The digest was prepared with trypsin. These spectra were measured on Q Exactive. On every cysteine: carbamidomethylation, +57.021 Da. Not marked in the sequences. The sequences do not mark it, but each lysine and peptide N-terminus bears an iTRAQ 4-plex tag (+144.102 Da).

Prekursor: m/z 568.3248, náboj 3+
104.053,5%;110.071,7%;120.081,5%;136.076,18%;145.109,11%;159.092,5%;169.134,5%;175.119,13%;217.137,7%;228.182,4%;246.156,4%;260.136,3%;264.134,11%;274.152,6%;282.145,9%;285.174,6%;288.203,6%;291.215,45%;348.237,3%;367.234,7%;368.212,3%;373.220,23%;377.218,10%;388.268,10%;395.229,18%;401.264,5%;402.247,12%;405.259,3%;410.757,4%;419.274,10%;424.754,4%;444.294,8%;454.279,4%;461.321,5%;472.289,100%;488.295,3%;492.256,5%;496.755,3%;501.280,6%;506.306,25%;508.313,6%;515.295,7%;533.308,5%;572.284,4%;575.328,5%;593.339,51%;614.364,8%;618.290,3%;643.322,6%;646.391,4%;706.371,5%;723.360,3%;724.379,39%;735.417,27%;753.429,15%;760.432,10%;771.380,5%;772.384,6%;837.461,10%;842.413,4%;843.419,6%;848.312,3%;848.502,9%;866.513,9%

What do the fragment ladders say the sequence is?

The precursor is at m/z 568.3248, its charge is 3+, and its neutral mass is 1701.953 Da.

For the y series, read from the C-terminus and start from water plus a proton (19.018):
y1 291.215: +272.197 = K(+144.10)
y2 419.274: +128.059 = Q
y3 506.306: +87.032 = S
y4 593.339: +87.033 = S
y5 724.379: +131.040 = M
y6 837.461: +113.082 = L/I
The whole peptide (MH+) lies 865.50 above the last y ion, matching an unread stretch

b fragments, read from the N-terminus, starting with one proton (1.007):
b1 274.152: +273.145 = E with the terminal +144.10
b2 373.220: +99.068 = V
b3 472.289: +99.069 = V
b 753.429: +281.140 = an unread stretch
b 866.513: +113.084 = L/I

Putting the steps together: EVV<gap 281.140>LLMSSQK. This is not a full sequence. L is written for L/I.

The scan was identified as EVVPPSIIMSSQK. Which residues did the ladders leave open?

PPS accounts for the 281.140 gap (calc. 281.138).
The whole peptide comes to 1701.958 Da, against 1701.953 measured.

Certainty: 0.99
Fragment annotation: 104.053 imm(M) | 145.109 cleaved tag | 246.156 a1 | 264.134 int(PPS-H2O) | 274.152 b1 | 282.145 int(PPS) | 291.215 y1 | 373.220 b2 | 395.229 int(PPSI) | 401.264 y2-H2O | 402.247 y2-NH3 | 419.274 y2 | 444.294 a3 | 454.279 b3-H2O | 472.289 b3 | 488.295 y3-H2O | 506.306 y3 | 508.313 int(PPSII) | 575.328 y4-H2O | 593.339 y4 | 706.371 y5-H2O | 724.379 y5 | 735.417 b6-H2O | 753.429 b6 | 837.461 y6 | 848.502 b7-H2O | 866.513 b7